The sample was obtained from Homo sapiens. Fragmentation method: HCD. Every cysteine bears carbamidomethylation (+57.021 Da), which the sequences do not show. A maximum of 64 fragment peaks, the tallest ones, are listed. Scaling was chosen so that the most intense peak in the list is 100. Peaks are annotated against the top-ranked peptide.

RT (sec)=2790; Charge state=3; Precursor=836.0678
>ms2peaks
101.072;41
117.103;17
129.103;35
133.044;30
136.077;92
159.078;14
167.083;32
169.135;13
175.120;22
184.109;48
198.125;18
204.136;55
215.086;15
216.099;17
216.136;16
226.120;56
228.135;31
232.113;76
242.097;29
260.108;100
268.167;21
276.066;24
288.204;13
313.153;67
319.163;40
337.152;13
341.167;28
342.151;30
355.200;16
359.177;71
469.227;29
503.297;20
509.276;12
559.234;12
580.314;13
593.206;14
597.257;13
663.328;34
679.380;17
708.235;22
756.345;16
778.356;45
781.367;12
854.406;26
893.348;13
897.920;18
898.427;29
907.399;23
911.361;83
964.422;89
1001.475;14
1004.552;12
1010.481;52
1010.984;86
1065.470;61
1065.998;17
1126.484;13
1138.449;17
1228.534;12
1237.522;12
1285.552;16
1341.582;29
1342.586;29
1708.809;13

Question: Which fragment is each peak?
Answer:
- a1, 101.072
- y1-H2O, 129.103
- C(cam) immonium, 133.044
- Y immonium, 136.077
- int QP-CO, 198.125
- y2, 204.136
- int QS, 216.099
- int SK, 216.136
- int QP, 226.120
- int VQ, 228.135
- a2, 232.113
- b2-H2O, 242.097
- b2, 260.108
- int PVA, 268.167
- int PQS, 313.153
- y3, 319.163
- b3-H2O, 341.167
- b3-NH3, 342.151
- int SPVA, 355.200
- b3, 359.177
- b4-H2O, 469.227
- int PQSPV, 509.276
- int PQSPVA, 580.314
- int PGCYD, 593.206
- y5, 597.257
- int PGCYDN(+0.98), 708.235
- y14 2+, 756.345
- b7-H2O, 781.367
- y16 2+, 854.406
- y8-H2O, 893.348
- y17 2+, 897.920
- y17 2+ 13C, 898.427
- y8, 911.361
- y19-H2O 2+, 1001.475
- y19 2+, 1010.481
- y19 2+ 13C, 1010.984
- y20-NH3 2+, 1065.998
- y10, 1126.484
- y11-NH3, 1237.522
- y12, 1341.582
- y12 13C, 1342.586

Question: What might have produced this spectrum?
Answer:
* QMVQPQSPVAVSQSKPGCYDN(+0.98)GK - 99%
Another precursor seems to contribute: CVNGQCVCDEGYTGEDCSQLR/3 at m/z 836.34, with y1 175.120, y2 288.204, y4 503.297, b5 559.234, y5 663.328, y6 778.356, y7 907.399, y8 964.422, y9 1065.470, y10 1228.534, y11 1285.552